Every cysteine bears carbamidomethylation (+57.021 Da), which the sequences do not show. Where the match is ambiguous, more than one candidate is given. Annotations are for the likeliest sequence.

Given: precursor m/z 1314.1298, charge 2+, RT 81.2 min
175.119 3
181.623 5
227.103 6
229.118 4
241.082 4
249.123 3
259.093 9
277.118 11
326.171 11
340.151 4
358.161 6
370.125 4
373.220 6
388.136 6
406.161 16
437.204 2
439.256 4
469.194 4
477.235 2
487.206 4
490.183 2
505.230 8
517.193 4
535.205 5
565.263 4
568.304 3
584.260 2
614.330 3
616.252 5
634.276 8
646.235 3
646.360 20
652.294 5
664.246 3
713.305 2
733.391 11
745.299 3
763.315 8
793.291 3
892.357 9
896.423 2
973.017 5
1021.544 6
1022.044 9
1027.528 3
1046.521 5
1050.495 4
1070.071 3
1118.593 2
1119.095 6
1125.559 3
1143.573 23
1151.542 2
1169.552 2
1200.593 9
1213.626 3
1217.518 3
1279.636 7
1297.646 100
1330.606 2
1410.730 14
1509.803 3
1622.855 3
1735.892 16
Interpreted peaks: 227.103 [internal-EP], 229.118 [internal-EV], 241.082 [internal-EE-H2O], 249.123 [a_2], 259.093 [internal-EE], 277.118 [b_2], 326.171 [internal-PEV], 340.151 [internal-EEV-H2O], 358.161 [internal-EEV], 370.125 [internal-EEE-H2O], 388.136 [internal-EEE], 406.161 [b_3], 439.256 [internal-PEVI], 477.235 [a_4], 487.206 [internal-EEVE], 505.230 [b_4], 565.263 [internal-PGPPSE], 634.276 [b_5], 646.360 [y_6], 733.391 [y_7], 745.299 [b_6-H2O], 763.315 [b_6], 892.357 [b_7], 1046.521 [y_10], 1125.559 [y_11-H2O], 1143.573 [y_11], 1200.593 [y_12], 1217.518 [b_10], 1279.636 [y_13-H2O], 1297.646 [y_13], 1330.606 [b_11], 1410.730 [y_14], 1509.803 [y_15], 1735.892 [y_17]
Candidate peptides: {"FEEVEEEPEVIPGPPSESPGMLTK": "99%"}
Modified residues: none; Elemental formula: C116H179N25O42S; Monoisotopic mass: 2626.2360 Da; Precursor error: +3.4 ppm; Backbone bonds with an ion: 14 of 23; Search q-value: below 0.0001; Residues whose order the peaks leave open: F1-E2, P8-E9, P15-E17, P19-K24

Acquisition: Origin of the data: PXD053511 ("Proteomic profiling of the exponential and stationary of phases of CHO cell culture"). Sample source (organism): Cricetulus griseus. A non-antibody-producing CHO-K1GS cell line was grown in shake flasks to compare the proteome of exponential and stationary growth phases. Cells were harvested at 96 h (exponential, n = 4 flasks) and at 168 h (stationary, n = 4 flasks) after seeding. Digestion: trypsin. MS instrument: Orbitrap Eclipse | fragmentation: HCD.